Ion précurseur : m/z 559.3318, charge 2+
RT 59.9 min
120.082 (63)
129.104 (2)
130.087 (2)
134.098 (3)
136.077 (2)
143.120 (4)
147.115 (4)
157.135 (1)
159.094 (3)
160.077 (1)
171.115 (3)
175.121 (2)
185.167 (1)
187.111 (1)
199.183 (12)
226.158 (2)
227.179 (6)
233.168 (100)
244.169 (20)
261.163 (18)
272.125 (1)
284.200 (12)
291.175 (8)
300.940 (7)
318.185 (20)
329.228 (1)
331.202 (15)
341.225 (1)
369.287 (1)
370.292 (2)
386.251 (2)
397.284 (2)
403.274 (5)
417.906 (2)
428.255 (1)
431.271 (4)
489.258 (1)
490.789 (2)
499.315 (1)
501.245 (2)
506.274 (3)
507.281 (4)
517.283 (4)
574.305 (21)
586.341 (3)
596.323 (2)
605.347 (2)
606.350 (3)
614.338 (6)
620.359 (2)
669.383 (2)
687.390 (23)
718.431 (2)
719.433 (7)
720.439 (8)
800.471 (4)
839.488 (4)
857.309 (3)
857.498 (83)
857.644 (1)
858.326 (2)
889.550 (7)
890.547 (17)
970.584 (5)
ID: FIGLLGWSPK (very strong)
Calculated mass: 1116.6332 Da; Mass error: +14.2 ppm; Explained intensity: 79%; Peptide ends: one end was not made by the enzyme
Fragment ions:
m/z 120.082: imm F
m/z 129.104: y(1)-H2O
m/z 130.087: y(1)-NH3
m/z 143.120: internal-IG-CO
m/z 147.115: y(1)
m/z 159.094: imm W
m/z 171.115: internal-IG
m/z 199.183: internal-LL-CO
m/z 226.158: y(2)-H2O
m/z 227.179: internal-LL
m/z 233.168: a(2)
m/z 244.169: y(2)
m/z 261.163: b(2)
m/z 284.200: internal-IGL
m/z 318.185: b(3)
m/z 331.202: y(3)
m/z 341.225: internal-GLLG
m/z 397.284: internal-IGLL
m/z 403.274: a(4)
m/z 431.271: b(4)
m/z 517.283: y(4)
m/z 574.305: y(5)
m/z 669.383: y(6)-H2O
m/z 687.390: y(6)
m/z 800.471: y(7)
m/z 839.488: y(8)-H2O
m/z 857.498: y(8)
m/z 970.584: y(9)

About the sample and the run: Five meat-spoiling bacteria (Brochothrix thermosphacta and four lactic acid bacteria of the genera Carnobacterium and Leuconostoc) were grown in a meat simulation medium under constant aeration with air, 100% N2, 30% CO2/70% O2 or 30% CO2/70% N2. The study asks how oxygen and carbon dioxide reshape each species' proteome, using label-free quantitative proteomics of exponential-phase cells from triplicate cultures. The protein sample was treated with trypsin for digestion. Precursors were fragmented using HCD; instrument: Q Exactive HF-X.